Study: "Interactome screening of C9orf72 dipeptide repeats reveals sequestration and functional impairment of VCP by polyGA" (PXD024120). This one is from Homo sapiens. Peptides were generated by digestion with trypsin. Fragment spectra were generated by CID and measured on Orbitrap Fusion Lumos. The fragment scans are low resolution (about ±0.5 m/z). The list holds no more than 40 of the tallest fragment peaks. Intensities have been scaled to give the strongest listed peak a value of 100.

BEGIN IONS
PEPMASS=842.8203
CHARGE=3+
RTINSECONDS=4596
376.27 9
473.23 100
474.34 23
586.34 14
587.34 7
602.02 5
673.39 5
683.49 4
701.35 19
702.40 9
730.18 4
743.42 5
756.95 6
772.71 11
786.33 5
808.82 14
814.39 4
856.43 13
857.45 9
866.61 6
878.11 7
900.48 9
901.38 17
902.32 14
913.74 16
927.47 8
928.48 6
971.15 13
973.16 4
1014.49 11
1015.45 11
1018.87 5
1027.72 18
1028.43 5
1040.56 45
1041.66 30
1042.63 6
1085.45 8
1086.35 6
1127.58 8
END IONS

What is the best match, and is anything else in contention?
[TMT6plex]-LAESLLALSQQEELADLPK[TMT6plex]
Certainty: secure

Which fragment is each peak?
473.23 [y2], 1040.56 [b8], 1041.66 [b8 isotope], 474.34 [y2 isotope], 701.35 [y4], 1027.72 [b17^2], 913.74 [b15^2], 586.34 [y3], 856.43 [b6], 971.15 [b16^2], 1014.49 [y7], 376.27 [y1], 857.45 [b6 isotope], 702.40 [y4 isotope], 927.47 [b7], 1127.58 [b9], 878.11 [b14^2], 928.48 [b7 isotope], 756.95 [b12^2], 743.42 [b5]